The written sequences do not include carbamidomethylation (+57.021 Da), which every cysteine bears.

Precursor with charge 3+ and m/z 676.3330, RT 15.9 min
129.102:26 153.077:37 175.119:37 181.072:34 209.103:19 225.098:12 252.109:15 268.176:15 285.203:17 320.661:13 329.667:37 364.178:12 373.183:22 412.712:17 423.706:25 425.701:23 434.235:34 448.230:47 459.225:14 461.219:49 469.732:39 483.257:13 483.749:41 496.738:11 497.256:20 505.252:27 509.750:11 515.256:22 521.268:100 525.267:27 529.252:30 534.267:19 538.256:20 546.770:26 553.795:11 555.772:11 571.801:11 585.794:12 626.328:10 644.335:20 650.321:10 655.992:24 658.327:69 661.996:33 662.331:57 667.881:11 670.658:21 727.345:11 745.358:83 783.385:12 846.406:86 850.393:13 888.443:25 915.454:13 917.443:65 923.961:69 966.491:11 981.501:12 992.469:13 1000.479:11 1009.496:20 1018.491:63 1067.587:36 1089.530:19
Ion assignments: y1 +R at 175.12 | y4 +TAS at 434.24 | y5 +S at 521.27 | y6 +H at 658.33 | y6^2 at 329.67 | y7 +S at 745.36 | y7^2 at 373.18 | y8 +T at 846.41 | y8^2 at 423.71 | y9 +A at 917.44 | y9^2 at 459.23 | y10 +T at 1018.49 | y10^2 at 509.75 | y11 +A at 1089.53 | y17^2 at 888.44 | y18^2 +A at 923.96 | b1 +[Carbamyl]-H at 181.07 | b2 +A at 252.11 | b8^2 at 469.73 | b9 +A at 1009.50 | b9^2 at 505.25 | b10^2 +T at 555.77 | y6-H2O^2 at 320.66 | y7-H2O at 727.35 | y7-H2O^2 at 364.18 | y10-H2O at 1000.48 | y18-NH3^2 at 915.45 | b4-NH3 at 538.26 | b7-NH3 at 850.39 | b7-NH3^2 at 425.70 | b8-NH3^2 at 461.22 | b9-NH3 at 992.47 | b9-NH3^2 at 496.74 | b10-H2O^2 at 546.77 | a1 at 153.08 | a9 at 981.50 | precursor-NH3^3 at 670.66 | internal-SH at 225.10
Matches:
1) [Carbamyl]-HAFRPTNAATATSHSTASR (99%)
PTMs: carbamylation on the N-terminus
Molecular formula: C83H131N31O29
Error: +2.1 ppm
Explained intensity: 68%
Observed mass: 2025.977 Da
Order not fixed by the main ion series: F3-A8, T16-S18

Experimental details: The sample originates from Homo sapiens. Sample conditions: clinical group: histologically normal; time: adult; material: natural killer cells; extract: basic reversed-phase peptide fractionation; method: basic reversed-phase fractionation, LTQ Orbitrap Elite; fraction: 26. Enzymatic digestion was performed using trypsin. The data were collected using HCD fragmentation.